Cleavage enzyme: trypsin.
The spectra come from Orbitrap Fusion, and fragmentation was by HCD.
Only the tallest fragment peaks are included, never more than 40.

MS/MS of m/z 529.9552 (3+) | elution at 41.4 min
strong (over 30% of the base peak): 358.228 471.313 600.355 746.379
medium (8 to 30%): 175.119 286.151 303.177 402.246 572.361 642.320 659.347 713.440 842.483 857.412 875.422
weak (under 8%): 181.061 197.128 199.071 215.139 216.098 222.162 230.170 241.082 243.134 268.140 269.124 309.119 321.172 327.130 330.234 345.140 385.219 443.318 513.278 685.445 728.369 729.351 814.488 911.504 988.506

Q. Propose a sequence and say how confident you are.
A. [TMT6plex]-QIEIESQEVQR
Certainty: near certain

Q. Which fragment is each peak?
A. y1 = 175.119 | int. IE-CO = 215.139 | int. SQ = 216.098 | cleaved tag = 230.170 | int. IE = 243.134 | y2-NH3 = 286.151 | y2 = 303.177 | y5-H2O++ = 321.172 | int. ESQ-H2O = 327.130 | a1 = 330.234 | int. ESQ = 345.140 | b1 = 358.228 | y3-NH3 = 385.219 | y3 = 402.246 | a2 = 443.318 | b2 = 471.313 | y4-H2O = 513.278 | a3 = 572.361 | b3 = 600.355 | y5-NH3 = 642.320 | y5 = 659.347 | a4 = 685.445 | b4 = 713.440 | y6-H2O = 728.369 | y6-NH3 = 729.351 | y6 = 746.379 | a5 = 814.488 | b5 = 842.483 | y7-H2O = 857.412 | y7 = 875.422 | b6-H2O = 911.504 | y8 = 988.506

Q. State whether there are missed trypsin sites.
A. Zero.

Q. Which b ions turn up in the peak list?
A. b1, b2, b3, b4 and b5.

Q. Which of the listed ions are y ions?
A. y1, y2, y3, y5, y6, y7 and y8.

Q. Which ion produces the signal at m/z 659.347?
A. At m/z 659.347 the ion is y5, which denotes the last 5 residues (QEVQR), charge 1+.